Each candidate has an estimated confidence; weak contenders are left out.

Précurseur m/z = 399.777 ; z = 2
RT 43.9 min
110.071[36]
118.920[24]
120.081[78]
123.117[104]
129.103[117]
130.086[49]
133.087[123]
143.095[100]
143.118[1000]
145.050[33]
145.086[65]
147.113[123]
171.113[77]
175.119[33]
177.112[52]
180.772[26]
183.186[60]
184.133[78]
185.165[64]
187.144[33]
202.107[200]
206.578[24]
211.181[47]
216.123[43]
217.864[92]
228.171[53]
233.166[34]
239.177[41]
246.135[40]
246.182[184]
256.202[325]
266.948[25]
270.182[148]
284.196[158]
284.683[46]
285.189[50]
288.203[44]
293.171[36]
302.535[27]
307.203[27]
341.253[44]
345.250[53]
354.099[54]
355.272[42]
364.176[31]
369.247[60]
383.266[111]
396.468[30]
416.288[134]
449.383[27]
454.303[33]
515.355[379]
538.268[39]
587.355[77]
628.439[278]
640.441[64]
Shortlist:
1. [Carbamidomethyl]-ILVAVVK, 85%
Molecular formula: C38H71N9O9; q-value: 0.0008; Source protein: 26S proteasome non-ATPase regulatory subunit 12 (PSMD12, O00232); Protein positions: 66-72; Neutral mass: 797.539 Da; Order taken from the database: none
Peak assignments: y1-H2O+ 129.103, y1-NH3+ 130.086, a1+ 143.118, y1+ 147.113, b1+ 171.113, y2-H2O+ 228.171, y2+ 246.182, a2+ 256.202, int VAV 270.182, b2+ 284.196, y3+ 345.250, a3+ 355.272, int VAVV 369.247, b3+ 383.266, y4+ 416.288, b4+ 454.303, y5+ 515.355, y6+ 628.439

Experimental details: Taxonomy: Homo sapiens. Digested with trypsin. Instrument used: Q Exactive. Fragmentation used: HCD.